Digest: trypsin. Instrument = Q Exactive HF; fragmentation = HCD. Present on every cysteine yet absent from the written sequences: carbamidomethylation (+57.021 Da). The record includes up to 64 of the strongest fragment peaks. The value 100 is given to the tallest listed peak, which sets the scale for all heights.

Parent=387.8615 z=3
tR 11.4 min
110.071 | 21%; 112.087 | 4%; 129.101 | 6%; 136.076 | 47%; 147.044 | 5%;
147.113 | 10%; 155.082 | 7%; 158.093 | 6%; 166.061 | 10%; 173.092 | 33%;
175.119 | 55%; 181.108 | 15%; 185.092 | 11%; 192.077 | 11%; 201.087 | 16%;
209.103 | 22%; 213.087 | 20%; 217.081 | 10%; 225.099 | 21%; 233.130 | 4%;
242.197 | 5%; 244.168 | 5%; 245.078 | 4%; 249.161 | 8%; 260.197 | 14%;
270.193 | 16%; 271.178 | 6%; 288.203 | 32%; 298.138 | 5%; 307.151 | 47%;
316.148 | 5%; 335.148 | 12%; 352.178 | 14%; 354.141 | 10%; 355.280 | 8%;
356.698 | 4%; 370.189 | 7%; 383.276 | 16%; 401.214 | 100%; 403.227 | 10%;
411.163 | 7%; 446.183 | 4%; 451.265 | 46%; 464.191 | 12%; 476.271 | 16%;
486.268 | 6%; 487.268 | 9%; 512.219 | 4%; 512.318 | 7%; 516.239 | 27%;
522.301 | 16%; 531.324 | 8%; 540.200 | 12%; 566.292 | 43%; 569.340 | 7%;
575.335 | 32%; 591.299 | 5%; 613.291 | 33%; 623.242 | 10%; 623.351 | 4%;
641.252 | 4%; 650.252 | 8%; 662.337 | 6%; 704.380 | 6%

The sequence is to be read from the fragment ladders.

With a charge of 3+, the precursor at m/z 387.8615 amounts to 1160.563 Da as a neutral molecule.

The y-ion series, read from the C-terminus, with a start of 19.018 (water plus a proton):
y1 175.119: +156.101 = R
y2 335.148: +160.029 = C(+57.02)
y3 464.191: +129.043 = E
y 650.252: +186.061 = tentatively W, or A + D, or E + G, order unknown
Delta (MH+ - last y): 511.32 = an unresolved gap

b ladder from the N-terminus, baseline proton = 1.007:
b2 270.193: +269.186 = tentatively L/I + R, order unknown
b3 383.276: +113.083 = L/I
b4 512.318: +129.042 = E
b5 569.340: +57.022 = G

From b 569.340, y 464.191 and the neutral mass: 129.05 = E

Reading, N- to C-terminus: <269.186>LEGEECR (unresolved stretches are given as masses). Leu and Ile weigh the same, so both are written L.

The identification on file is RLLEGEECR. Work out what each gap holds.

RL accounts for the 269.186 gap (calc. 269.185).
Calculated mass 1160.561 Da; observed 1160.563 Da.

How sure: confident, 99%
Annotated peaks:
mz,ion
175.119,y1
335.148,y2
464.191,y3
650.252,y5
270.193,b2
383.276,b3
512.318,b4
569.340,b5
158.093,y1-NH3
446.183,y3-H2O
242.197,a2
355.280,a3
112.087,R-NH3 immonium